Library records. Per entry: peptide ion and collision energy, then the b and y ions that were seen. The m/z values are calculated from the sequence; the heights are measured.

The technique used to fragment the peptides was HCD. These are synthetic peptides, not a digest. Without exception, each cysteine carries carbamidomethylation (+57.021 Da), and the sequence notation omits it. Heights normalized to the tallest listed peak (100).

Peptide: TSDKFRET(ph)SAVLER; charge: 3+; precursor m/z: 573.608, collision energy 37
175.1190	74	y1+
189.0870	24	b2+
209.1264	7	y3++
304.1139	4	b3+
304.1616	11	y2+
368.1928	8	b6++
417.2456	55	y3+
432.7141	6	b7++
516.3140	42	y4+
570.7740	5	y9++
587.3511	30	y5+
644.3083	16	y10++
674.3832	100	y6+
708.3558	32	y11++
765.8693	13	y12++

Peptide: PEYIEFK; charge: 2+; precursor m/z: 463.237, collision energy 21
147.1128	14	y1+
227.1026	62	b2+
294.1812	83	y2+
390.1660	19	b3+
423.2238	9	y3+
503.2500	8	b4+
536.3079	12	y4+
632.2926	42	b5+
699.3712	100	y5+
779.3610	7	b6+
828.4138	55	y6+

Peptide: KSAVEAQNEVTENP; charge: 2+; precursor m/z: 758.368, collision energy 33
116.0706	100	y1+
216.1343	4	b2+
230.1135	49	y2+
287.1714	5	b3+
359.1561	7	y3+
386.2398	23	b4+
414.7141	9	b8++
479.2354	39	b9++
515.2824	27	b5+
528.7697	3	b10++
579.2935	28	b11++
586.3195	21	b6+
643.8148	3	b12++
714.3781	42	b7+
828.4210	26	b8+
957.4636	88	b9+
1056.5320	56	b10+
1157.5797	16	b11+
1286.6223	14	b12+
1400.6652	9	b13+

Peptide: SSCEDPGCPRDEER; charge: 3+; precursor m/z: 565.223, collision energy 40
175.0713	3	b2+
175.1190	10	y1+
304.1616	13	y2+
401.1961	3	y6++
433.2041	6	y3+
481.2114	2	y7++
509.7222	4	y8++
548.2311	2	y4+
558.2485	100	y9++
615.7620	2	y10++
680.2833	2	y11++
760.2986	2	y12++

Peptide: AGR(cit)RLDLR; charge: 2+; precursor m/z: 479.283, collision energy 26
175.1190	4	y1+
288.2030	100	y2+
670.3631	72	b6+
783.4471	2	b7+

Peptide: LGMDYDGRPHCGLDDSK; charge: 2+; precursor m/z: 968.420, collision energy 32
147.1128	14	y1+
171.1128	9	b2+
234.1448	91	y2+
349.1718	41	y3+
417.1802	23	b4+
464.1987	32	y4+
577.2828	9	y5+
621.2882	36	y11++
634.3043	27	y6+
651.7714	5	b11++
678.8017	5	y12++
680.2820	18	b12++
695.2705	23	b6+
736.8241	14	b13++
760.3334	59	y13++
794.3349	59	y7+
817.8468	18	y14++
851.8511	100	b15++
883.3671	18	y15++
895.3671	27	b16++
908.3931	59	b8+
911.8778	27	y16++
931.3938	9	y8+
1028.4465	45	y9+
1142.5048	36	b10+
1241.5691	55	y11+
1302.5354	9	b11+
1356.5961	18	y12+
1359.5569	9	b12+
1472.6410	14	b13+
1519.6594	9	y13+
1587.6678	27	b14+
1634.6864	5	y14+
1702.6948	27	b15+

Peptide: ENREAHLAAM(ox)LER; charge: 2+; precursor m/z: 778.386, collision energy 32
175.1190	100	y1+
304.1616	3	y2+
369.1699	6	b6++
400.1939	24	b3+
417.2456	5	y3+
425.7119	6	b7++
461.2305	23	b8++
478.7527	3	y8++
496.7491	21	b9++
529.2365	14	b4+
564.2810	3	y4+
570.2667	15	b10++
600.2736	8	b5+
626.8088	5	b11++
635.3181	3	y5+
656.8431	5	y11++
691.3301	8	b12++
706.3552	12	y6+
713.8646	88	y12++
819.4393	6	y7+
850.4166	12	b7+
921.4537	12	b8+
956.4982	6	y8+
992.4908	11	b9+
1027.5353	9	y9+
1139.5262	5	b10+
1156.5779	8	y10+
1381.6528	11	b12+

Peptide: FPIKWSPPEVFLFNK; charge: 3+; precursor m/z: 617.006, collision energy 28
147.1128	8	y1+
245.1284	15	b2+
261.1557	18	y2+
334.6920	6	y5++
358.2125	6	b3+
380.2130	4	b6++
384.2262	5	y6++
408.2242	27	y3+
428.7394	38	b7++
448.7475	1	y7++
477.2658	15	b8++
486.3075	4	b4+
497.2738	13	y8++
521.3082	35	y4+
541.7871	36	b9++
545.8002	100	y9++
589.3162	3	y10++
591.3213	25	b10++
664.8555	10	b11++
668.3766	76	y5+
672.3868	4	b5+
721.3976	4	b12++
746.4034	13	y12++
759.4188	45	b6+
767.4450	41	y6+
794.9318	2	b13++
802.9454	16	y13++
851.4718	20	y14++
856.4716	5	b7+
896.4876	27	y7+
993.5404	63	y8+
1082.5669	19	b9+
1090.5931	11	y9+
1177.6252	5	y10+
1181.6354	7	b10+
1363.7045	5	y11+

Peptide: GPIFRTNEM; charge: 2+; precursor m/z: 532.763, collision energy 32
150.0583	20	y1+
155.0815	59	b2+
268.1656	9	b3+
279.1009	2	y2+
458.2378	2	b8++
504.2526	4	y8++
571.3351	8	b5+
650.2927	19	y5+
672.3828	4	b6+
786.4257	17	b7+
797.3610	100	y6+
910.4451	59	y7+
915.4683	20	b8+

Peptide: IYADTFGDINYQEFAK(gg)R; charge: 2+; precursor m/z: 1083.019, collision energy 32
175.1190	18	y1+
277.1547	39	b2+
348.1918	10	b3+
417.2568	13	y2+
463.2187	8	b4+
488.2939	20	y3+
564.2664	5	b5+
635.3624	31	y4+
764.4050	29	y5+
883.3832	8	b8+
892.4636	39	y6+
1055.5269	44	y7+
1169.5698	96	y8+
1282.6538	46	y9+
1397.6808	26	y10+
1454.7023	100	y11+
1601.7706	36	y12+
1702.8184	15	y13+
1817.8453	9	y14+
1888.8824	7	y15+

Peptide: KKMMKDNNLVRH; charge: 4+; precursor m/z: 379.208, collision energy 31
129.1022	72	b2++
156.0768	57	y1+
206.1268	4	y3++
257.1972	3	b2+
260.1427	6	b4++
262.6688	10	y4++
312.1779	43	y2+
319.6903	3	y5++
376.7117	3	y6++
388.2377	3	b3+
411.2463	100	y3+
419.8779	2	y10+++
434.2252	9	y7++
438.7251	4	b7++
453.5847	4	b11+++
462.5762	6	y11+++
495.7466	11	b8++
498.2727	13	y8++
519.2782	6	b4+
524.3303	20	y4+
552.2886	2	b9++
563.7929	11	y9++
629.3132	7	y10++
638.3733	6	y5+
752.4162	4	y6+
867.4431	9	y7+

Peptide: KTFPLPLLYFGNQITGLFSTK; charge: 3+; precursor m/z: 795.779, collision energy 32
147.1128	12	y1+
230.1499	6	b2+
248.1605	14	y2+
294.1812	4	b5++
298.1761	2	y5++
335.1925	35	y3+
342.7076	10	b6++
377.2183	9	b3+
399.2496	4	b7++
455.7917	2	b8++
482.2609	35	y4+
587.3552	34	b5+
595.3450	8	y5+
652.3665	41	y6+
656.8484	2	y12++
753.4141	100	y7+
760.4190	9	b13++
797.4920	35	b7+
866.4982	45	y8+
899.9905	2	y16++
910.5760	46	b8+
994.5568	10	y9+
1073.6394	32	b9+
1108.5997	10	y10+
1165.6212	30	y11+
1220.7078	6	b10+
1277.7292	5	b11+
1312.6896	14	y12+
1391.7722	5	b12+
1475.7529	6	y13+
1519.8308	4	b13+
1588.8369	2	y14+

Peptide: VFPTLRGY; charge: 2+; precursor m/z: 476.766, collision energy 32
247.1441	8	b2+
353.6978	57	y6++
395.2037	2	y3+
427.2320	2	y7++
508.2878	16	y4+
609.3355	37	y5+
706.3882	100	y6+
853.4567	2	y7+